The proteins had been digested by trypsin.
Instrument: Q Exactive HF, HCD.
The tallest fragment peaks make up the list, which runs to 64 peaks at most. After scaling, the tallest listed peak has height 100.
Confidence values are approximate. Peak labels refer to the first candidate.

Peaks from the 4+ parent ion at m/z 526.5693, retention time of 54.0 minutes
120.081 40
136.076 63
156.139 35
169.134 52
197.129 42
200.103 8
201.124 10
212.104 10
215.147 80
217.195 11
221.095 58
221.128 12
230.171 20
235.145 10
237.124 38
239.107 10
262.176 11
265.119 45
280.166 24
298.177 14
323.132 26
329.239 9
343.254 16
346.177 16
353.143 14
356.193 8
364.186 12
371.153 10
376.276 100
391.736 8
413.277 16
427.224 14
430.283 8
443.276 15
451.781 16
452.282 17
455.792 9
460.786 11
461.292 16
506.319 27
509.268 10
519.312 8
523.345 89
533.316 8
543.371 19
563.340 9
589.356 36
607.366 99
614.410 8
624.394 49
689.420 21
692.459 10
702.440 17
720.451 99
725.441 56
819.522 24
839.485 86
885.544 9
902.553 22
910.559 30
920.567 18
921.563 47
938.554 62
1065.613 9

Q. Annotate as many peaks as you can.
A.
mz,ion
120.081,imm F
136.076,imm Y
169.134,internal VP-CO
197.129,internal VP
201.124,internal VT
230.171,whole tag
237.124,internal YT-CO
262.176,y2++
265.119,internal YT
280.166,internal PVT-H2O
298.177,internal PVT
343.254,b1
346.177,internal VTY-H2O
364.186,internal VTY
376.276,y1
452.282,y6-H2O++
506.319,b2
523.345,y2
589.356,b3-H2O
607.366,b3
624.394,y3
692.459,a4
702.440,b4-H2O
720.451,b4
725.441,y4
819.522,b5
902.553,b6-H2O
920.567,b6
921.563,y6
1065.613,b7-H2O

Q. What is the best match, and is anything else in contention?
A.
1. (tmt)-LYTLVTYVPVTTFK(tmt) - 99%

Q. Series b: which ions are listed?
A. b1, b2, b3, b4, b5 and b6.

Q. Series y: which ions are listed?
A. y1, y2, y3, y4 and y6.